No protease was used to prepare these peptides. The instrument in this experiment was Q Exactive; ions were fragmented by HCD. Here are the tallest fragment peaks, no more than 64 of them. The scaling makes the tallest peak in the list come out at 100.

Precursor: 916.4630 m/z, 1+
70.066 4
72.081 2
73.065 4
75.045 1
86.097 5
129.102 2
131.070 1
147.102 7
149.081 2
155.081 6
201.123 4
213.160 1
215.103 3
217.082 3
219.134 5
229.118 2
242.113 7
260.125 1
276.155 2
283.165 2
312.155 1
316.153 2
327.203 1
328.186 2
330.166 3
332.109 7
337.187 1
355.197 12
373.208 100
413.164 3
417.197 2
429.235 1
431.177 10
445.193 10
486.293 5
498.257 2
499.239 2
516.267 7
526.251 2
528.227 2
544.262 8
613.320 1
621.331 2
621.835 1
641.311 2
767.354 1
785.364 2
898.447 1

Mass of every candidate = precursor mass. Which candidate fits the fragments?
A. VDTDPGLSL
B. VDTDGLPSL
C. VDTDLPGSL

Selected: C, VDTDLPGSL. Matches (b and y ions) = 7 for A, 6 for B and 10 for C.

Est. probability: 0.99
Labelled peaks: 70.066 Imm-P | 72.081 Imm-V | 86.097 Imm-L/I | 155.081 PG internal | 201.123 y2-18 | 215.103 b2 | 217.082 DT internal | 219.134 y2 | 229.118 DL internal | 242.113 PGS internal | 276.155 y3 | 312.155 TDL-18 internal | 316.153 b3 | 330.166 TDL internal | 332.109 DTD internal | 355.197 y4-18 | 373.208 y4 | 413.164 b4-18 | 431.177 b4 | 445.193 DTDL internal | 486.293 y5 | 516.267 a5 | 526.251 b5-18 | 544.262 b5 | 613.320 a6 | 641.311 b6 | 767.354 b8-18 | 785.364 b8 | 898.447 precursor-18